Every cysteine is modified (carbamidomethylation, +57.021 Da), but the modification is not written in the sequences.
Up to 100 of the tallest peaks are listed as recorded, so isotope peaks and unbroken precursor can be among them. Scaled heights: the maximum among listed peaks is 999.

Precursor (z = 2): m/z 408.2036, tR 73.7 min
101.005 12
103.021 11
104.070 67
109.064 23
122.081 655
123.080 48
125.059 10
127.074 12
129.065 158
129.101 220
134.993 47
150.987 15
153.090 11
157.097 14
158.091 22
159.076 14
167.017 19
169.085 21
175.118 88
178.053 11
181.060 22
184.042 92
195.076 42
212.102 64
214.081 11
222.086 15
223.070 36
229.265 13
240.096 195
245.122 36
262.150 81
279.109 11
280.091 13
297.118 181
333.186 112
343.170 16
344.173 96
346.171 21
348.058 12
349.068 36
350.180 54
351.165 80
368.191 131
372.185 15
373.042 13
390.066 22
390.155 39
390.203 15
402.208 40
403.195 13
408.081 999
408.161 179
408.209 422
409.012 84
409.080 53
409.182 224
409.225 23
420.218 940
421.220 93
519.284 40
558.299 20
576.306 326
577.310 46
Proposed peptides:
1. (pyro)-QQGVSASR: almost certain
PTMs: cyclisation to pyroglutamate on the N-terminus
Formula: C32H54N12O13
Calculated mass: 814.3933 Da
Cleavages seen: 6 of 7
Protein match: Protease, insulinase family/protease, insulinase family (VC_0554, Q9KUG7)
Observed mass: 814.393 Da
Interpreted peaks: y1 (175.118), y2 (262.150), y3 (333.186), y4 (420.218), y5 (519.284), y6 (576.306), b2 (240.096), b3 (297.118), y1-NH3 (158.091), y2-NH3 (245.122), y4-H2O (402.208), y4-NH3 (403.195), y6-H2O (558.299), y7-NH3^2 (344.173), b2-H2O (222.086), b2-NH3 (223.070), b3-H2O (279.109), b3-NH3 (280.091), a2 (212.102), int(GV-CO) (129.101), int(GV) (157.097), int(SA) (159.076), int(QGVS) (372.185), y4 iso1 (421.220), y6 iso1 (577.310)

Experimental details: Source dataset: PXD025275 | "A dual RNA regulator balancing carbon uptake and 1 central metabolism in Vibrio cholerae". Sample organism: Vibrio cholerae O1 biovar El Tor str. N16961. Conditions of this sample: material: cell lysate immunoprecipitate; genotype: wild type with empty vector control; treatment: anti-FLAG pull-down; medium: LB; time: mid-log phase. The protease used was trypsin. Setup: Q Exactive Plus, HCD.